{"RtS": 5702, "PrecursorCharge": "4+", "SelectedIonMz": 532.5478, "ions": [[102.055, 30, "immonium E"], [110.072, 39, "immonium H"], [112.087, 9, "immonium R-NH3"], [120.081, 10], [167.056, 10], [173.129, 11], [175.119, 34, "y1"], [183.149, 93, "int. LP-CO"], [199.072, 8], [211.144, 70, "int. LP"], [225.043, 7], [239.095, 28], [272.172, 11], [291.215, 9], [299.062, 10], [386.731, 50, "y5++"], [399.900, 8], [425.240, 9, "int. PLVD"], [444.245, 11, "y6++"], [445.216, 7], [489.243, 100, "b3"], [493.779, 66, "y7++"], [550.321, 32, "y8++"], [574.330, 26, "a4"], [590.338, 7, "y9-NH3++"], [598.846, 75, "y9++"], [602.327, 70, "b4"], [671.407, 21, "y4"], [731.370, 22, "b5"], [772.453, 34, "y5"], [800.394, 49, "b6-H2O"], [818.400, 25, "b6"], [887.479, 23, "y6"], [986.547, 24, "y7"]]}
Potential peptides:
1. [iTRAQ4plex]-ETNLESLPLVDTHSK[iTRAQ4plex]R | firm
Mods: an iTRAQ 4-plex tag on the N-terminus and an iTRAQ 4-plex tag on K15
Calculated mass: 2126.1575 Da
Error: +2.1 ppm
Protein: Vimentin (Vim, P20152)
Residues: 425-440
Precursor neutral mass: 2126.162 Da
Stretches of unproven order: E1-N3, H13-K15

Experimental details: Sample: Mus musculus. Urea/thiourea lysis, reduction/alkylation, trypsin digestion, 4-plex iTRAQ labelling, phosphopeptide enrichment into single, multi and non-phosphorylated pools, offline HILIC fractionation (10 fractions), DDA on Q Exactive Plus. The protease used was trypsin.